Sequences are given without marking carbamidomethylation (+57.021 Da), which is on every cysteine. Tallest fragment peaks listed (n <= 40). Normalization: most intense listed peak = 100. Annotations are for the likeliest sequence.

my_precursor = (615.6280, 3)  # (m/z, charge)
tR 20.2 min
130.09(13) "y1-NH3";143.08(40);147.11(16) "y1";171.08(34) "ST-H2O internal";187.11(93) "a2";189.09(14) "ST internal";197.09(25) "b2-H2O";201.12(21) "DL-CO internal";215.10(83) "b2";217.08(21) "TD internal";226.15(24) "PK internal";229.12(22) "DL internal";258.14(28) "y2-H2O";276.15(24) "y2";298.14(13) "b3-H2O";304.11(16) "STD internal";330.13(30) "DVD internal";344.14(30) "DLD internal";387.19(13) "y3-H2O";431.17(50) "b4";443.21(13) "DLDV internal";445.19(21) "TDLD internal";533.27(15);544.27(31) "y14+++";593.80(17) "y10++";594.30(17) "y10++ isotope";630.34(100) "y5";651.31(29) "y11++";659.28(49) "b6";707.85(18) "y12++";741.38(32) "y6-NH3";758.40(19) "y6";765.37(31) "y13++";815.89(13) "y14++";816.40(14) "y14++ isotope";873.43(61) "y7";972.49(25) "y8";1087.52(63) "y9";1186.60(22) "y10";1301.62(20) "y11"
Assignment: (+26)-TSTDLDVDVDQPKEEK - high, 90%
Modified residues: an acetaldehyde adduct on the N-terminus
Calculated monoisotopic mass: 1843.8687 Da
Precursor mass error: -3.5 ppm
Backbone bonds with an ion: 12 of 15
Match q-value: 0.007
Protein's organism: Homo sapiens
Residues whose order the peaks leave open: T1-S2, P12-E14

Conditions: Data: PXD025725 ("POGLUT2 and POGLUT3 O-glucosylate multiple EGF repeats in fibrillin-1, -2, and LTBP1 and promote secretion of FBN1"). Sample from Homo sapiens. Experimental condition: strain: HEK293T; material: recombinant protein purified from conditioned medium; genotype: wild type; protein: LTBP1. Protein digestion was performed with trypsin. Mass spectrometer: Q Exactive. Fragmentation method: HCD.